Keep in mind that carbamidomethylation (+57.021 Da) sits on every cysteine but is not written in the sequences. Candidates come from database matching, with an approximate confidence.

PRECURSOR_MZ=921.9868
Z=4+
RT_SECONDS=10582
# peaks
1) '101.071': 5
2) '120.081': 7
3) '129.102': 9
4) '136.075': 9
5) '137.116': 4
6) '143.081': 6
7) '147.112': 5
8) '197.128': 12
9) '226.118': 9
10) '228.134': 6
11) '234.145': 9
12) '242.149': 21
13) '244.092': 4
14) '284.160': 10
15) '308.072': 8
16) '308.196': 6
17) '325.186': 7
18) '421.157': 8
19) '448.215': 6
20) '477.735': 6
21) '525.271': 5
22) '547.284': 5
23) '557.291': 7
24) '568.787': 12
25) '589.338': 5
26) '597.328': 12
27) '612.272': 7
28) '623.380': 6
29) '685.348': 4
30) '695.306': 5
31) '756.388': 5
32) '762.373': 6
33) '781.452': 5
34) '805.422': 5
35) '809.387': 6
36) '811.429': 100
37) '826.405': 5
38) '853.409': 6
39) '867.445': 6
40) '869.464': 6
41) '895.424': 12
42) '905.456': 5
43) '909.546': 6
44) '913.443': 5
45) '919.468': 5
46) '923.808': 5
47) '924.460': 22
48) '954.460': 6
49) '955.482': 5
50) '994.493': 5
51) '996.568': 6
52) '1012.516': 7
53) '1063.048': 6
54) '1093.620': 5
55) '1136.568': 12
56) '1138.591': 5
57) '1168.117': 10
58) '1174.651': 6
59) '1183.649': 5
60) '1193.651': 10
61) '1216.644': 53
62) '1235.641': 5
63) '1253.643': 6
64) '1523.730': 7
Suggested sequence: AAVPNSQNATISVPPLTSVSVKPQLGCTEDYLLSK
Confidence: highly likely
PTMs: only the fixed ones | Calculated monoisotopic mass: 3683.9080 Da | Explained intensity: 59% | Backbone bonds with an ion: 14 of 34 | Protein match: Tandem C2 domains nuclear protein (TC2N, Q8N9U0) | Protein positions: 31-65 | Protein's organism: Homo sapiens | Neutral mass: 3683.918 Da | Stretches of unproven order: P4-A9, I11-V13, P15-L16, S18-V19, S20-K22, P23-T28, E29-D30, Y31-L33
Peak annotations: 147.112 is y1 +K; 234.145 is y2 +S; 623.380 is y5 +YLL; 867.445 is y7 +ED; 1523.730 is y13; 762.373 is y13^2; 919.468 is y16^2 +SVK; 1012.516 is y18^2 +SV; 1063.048 is y19^2 +T; 1168.117 is y21^2 +PL; 1216.644 is y22^2 +P; 811.429 is y22^3; 143.081 is b2 +AA; 242.149 is b3 +V; 853.409 is b9; 954.460 is b10 +T; 1253.643 is b13 +ISV; 129.102 is y1-18; 1136.568 is b12-18; 1235.641 is b13-18; 197.128 is int VP; 226.118 is int PQ; 284.160 is int SVP; 308.196 is int PPL; 612.272 is int PNSQNA; 101.071 is imm(Q); 136.075 is imm(Y)

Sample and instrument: Sample origin: Homo sapiens. Conditions of this sample: material: prostate tissue (FFPE radical prostatectomy); extract: whole cell protein extract, SAX fractionated; method: Super-SILAC spike-in reference, Q Exactive. The proteins were cleaved with trypsin. The fragments were produced by HCD.